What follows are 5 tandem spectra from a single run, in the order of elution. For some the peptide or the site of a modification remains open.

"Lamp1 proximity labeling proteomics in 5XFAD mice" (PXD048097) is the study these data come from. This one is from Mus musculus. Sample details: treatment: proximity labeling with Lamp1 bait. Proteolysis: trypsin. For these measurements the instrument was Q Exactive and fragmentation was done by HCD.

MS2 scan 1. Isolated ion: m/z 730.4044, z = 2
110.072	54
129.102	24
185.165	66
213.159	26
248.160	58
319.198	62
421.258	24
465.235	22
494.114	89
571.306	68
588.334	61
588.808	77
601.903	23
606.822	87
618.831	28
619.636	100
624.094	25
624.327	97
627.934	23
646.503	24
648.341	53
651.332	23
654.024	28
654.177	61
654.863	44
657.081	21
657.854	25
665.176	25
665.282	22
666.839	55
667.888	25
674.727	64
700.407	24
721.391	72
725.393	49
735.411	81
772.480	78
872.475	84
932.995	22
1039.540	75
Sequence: VIAHGK(+14.02)DHPTAATK [leaning]; else VIAHGKD(+14.02)HPTAATK [doubtful]
Measured neutral mass: 1458.794 Da
Fragment annotation, assuming the first:
110.072	54	immonium H
129.102	24	y1-H2O
185.165	66	a2
213.159	26	b2
248.160	58	y2
319.198	62	y3
421.258	24	b4
465.235	22	none
494.114	89	none
571.306	68	b11²⁺
588.334	61	y6
588.808	77	y11²⁺
601.903	23	none
606.822	87	b12²⁺
618.831	28	none
619.636	100	none
624.094	25	none
624.327	97	y12²⁺
627.934	23	none
646.503	24	none
648.341	53	b13-H2O²⁺
651.332	23	none
654.024	28	none
654.177	61	none
654.863	44	none
657.081	21	none
657.854	25	none
665.176	25	none
665.282	22	none
666.839	55	none
667.888	25	none
674.727	64	none
700.407	24	none
721.391	72	parent-H2O²⁺
725.393	49	y7
735.411	81	b7
772.480	78	none
872.475	84	b8
932.995	22	none
1039.540	75	y10

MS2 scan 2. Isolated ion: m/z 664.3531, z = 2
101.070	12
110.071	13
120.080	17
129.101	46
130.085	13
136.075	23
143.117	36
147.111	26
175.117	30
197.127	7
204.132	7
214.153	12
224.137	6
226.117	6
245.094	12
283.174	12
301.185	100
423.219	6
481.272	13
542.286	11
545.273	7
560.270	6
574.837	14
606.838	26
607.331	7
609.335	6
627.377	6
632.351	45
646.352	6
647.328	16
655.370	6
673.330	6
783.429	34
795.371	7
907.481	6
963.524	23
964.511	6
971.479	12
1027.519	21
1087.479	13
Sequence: unassigned
Measured neutral mass: 1326.692 Da

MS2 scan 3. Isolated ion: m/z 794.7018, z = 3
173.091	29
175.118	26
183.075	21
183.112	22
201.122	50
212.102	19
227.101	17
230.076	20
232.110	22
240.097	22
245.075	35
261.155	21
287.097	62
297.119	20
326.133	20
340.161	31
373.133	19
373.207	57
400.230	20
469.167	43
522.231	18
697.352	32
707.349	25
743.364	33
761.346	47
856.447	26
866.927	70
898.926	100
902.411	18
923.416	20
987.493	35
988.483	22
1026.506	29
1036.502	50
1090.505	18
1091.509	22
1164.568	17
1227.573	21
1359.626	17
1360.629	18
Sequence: EAGGN(+0.98)GVPGSSQLHSELPGSM(+15.99)PEK [leaning]; else EAGGN(+0.98)GVPGSSQLHSELP(+15.99)GSMPEK [doubtful]
Measured neutral mass: 2381.084 Da
Fragment annotation, assuming the first:
173.091	29	a2
175.118	26	none
183.075	21	b2-H2O
183.112	22	none
201.122	50	none
212.102	19	none
227.101	17	none
230.076	20	internal GGN(+0.98)
232.110	22	none
240.097	22	b3-H2O
245.075	35	none
261.155	21	none
287.097	62	internal GGN(+0.98)G
297.119	20	b4-H2O
326.133	20	none
340.161	31	none
373.133	19	none
373.207	57	y3
400.230	20	none
469.167	43	b6-H2O
522.231	18	none
697.352	32	y7-CH4SO
707.349	25	none
743.364	33	none
761.346	47	y7
856.447	26	none
866.927	70	y17-CH4SO²⁺
898.926	100	y17²⁺
902.411	18	none
923.416	20	b20-NH3²⁺
987.493	35	none
988.483	22	none
1026.506	29	y10-CH4SO
1036.502	50	none
1090.505	18	y10
1091.509	22	y22²⁺
1164.568	17	none
1227.573	21	y11
1359.626	17	none
1360.629	18	none

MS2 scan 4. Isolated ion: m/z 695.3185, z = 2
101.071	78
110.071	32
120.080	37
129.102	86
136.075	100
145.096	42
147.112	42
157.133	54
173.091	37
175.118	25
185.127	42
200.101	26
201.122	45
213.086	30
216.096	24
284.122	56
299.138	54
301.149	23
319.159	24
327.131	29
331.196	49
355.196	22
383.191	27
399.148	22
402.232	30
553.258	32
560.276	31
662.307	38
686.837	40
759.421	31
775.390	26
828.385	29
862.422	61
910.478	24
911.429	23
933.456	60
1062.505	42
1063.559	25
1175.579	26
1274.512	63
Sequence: TAQ(+0.98)IM(+15.99)FQAYGDK [doubtful]; else TAQIM(+15.99)FQAYGDK with an M+1 precursor [doubtful]; else TAQIM(+15.99)FQ(+0.98)AYGDK [doubtful]
Measured neutral mass: 1388.622 Da
Fragment annotation, assuming the first:
101.071	78	immonium Q
110.071	32	none
120.080	37	immonium F
129.102	86	y1-H2O
136.075	100	immonium Y
145.096	42	a2
147.112	42	y1
157.133	54	none
173.091	37	b2
175.118	25	none
185.127	42	none
200.101	26	none
201.122	45	none
213.086	30	none
216.096	24	none
284.122	56	b3-H2O
299.138	54	none
301.149	23	y3-H2O
319.159	24	y3
327.131	29	none
331.196	49	none
355.196	22	none
383.191	27	none
399.148	22	none
402.232	30	none
553.258	32	y5
560.276	31	none
662.307	38	none
686.837	40	none
759.421	31	none
775.390	26	none
828.385	29	y7
862.422	61	none
910.478	24	none
911.429	23	none
933.456	60	none
1062.505	42	none
1063.559	25	none
1175.579	26	none
1274.512	63	none

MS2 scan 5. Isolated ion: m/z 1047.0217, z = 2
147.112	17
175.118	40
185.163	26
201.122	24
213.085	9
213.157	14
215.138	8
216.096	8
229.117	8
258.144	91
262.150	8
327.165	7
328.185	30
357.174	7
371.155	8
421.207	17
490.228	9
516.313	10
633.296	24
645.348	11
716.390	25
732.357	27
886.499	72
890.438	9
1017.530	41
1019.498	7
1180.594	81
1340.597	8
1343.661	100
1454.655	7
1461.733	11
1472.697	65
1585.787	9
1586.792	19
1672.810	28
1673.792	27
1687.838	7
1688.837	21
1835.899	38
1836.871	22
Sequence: TK(+27.99)YSLEYYMGLAEELVR [fairly confident]
Share of listed intensity explained: 73%
Bond coverage: 12 of 16
Measured neutral mass: 2092.029 Da
Order taken from the database: T1-K2, G10-L11, E14-V16
Fragment annotation:
147.112	17	none
175.118	40	y1
185.163	26	internal LV-CO
201.122	24	internal SL
213.085	9	none
213.157	14	internal LV
215.138	8	none
216.096	8	none
229.117	8	none
258.144	91	b2
262.150	8	none
327.165	7	none
328.185	30	none
357.174	7	none
371.155	8	none
421.207	17	b3
490.228	9	b4-H2O
516.313	10	y4
633.296	24	none
645.348	11	y5
716.390	25	y6
732.357	27	b6-H2O
886.499	72	y8
890.438	9	none
1017.530	41	y9
1019.498	7	none
1180.594	81	y10
1340.597	8	none
1343.661	100	y11
1454.655	7	none
1461.733	11	none
1472.697	65	y12
1585.787	9	y13
1586.792	19	none
1672.810	28	y14
1673.792	27	none
1687.838	7	none
1688.837	21	none
1835.899	38	y15
1836.871	22	none